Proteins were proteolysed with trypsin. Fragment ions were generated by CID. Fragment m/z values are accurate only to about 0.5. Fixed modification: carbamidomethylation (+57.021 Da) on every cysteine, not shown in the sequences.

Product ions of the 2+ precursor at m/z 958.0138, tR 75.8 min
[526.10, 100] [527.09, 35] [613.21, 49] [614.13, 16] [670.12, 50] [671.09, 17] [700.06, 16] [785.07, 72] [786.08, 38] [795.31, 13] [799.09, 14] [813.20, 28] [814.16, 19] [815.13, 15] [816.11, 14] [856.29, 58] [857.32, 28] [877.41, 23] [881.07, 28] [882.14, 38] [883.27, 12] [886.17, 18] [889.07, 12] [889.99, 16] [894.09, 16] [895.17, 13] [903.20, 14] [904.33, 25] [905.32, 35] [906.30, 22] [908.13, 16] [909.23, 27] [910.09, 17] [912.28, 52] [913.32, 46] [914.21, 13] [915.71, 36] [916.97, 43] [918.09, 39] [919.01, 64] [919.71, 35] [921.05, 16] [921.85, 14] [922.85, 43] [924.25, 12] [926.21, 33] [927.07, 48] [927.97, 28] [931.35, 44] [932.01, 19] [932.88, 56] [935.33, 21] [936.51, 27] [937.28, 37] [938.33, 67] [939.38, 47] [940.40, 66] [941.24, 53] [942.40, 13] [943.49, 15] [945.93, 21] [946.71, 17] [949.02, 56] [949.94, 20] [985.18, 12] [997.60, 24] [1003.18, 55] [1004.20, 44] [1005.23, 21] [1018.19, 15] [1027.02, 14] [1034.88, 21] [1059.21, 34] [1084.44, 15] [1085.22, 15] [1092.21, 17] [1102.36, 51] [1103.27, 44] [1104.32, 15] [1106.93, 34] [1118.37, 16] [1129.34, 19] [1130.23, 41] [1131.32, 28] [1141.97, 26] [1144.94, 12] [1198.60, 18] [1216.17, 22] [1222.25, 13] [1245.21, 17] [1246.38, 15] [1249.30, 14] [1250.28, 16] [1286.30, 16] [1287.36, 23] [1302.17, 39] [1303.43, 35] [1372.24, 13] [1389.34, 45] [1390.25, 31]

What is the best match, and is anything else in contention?
LSSELVAIVFADGSPAGGPK
Confidence: confident, 99%

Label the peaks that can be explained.
526.10 y6 | 785.07 y9 | 856.29 y10 | 949.02 prec-H2O²⁺ | 1003.18 y11 | 912.28 b9 | 1102.36 y12 | 670.12 y8 | 613.21 y7 | 1389.34 b14 | 1103.27 y12 isotope | 1004.20 y11 isotope | 1130.23 b11 | 786.08 y9 isotope | 527.09 y6 isotope | 1059.21 b10 | 1390.25 b14 isotope | 813.20 b8 | 1131.32 b11 isotope | 857.32 y10 isotope | 671.09 y8 isotope | 614.13 y7 isotope | 1286.30 y14 | 700.06 b7 | 795.31 b8-H2O

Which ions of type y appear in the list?
y6, y7, y8, y9, y10, y11, y12 and y14.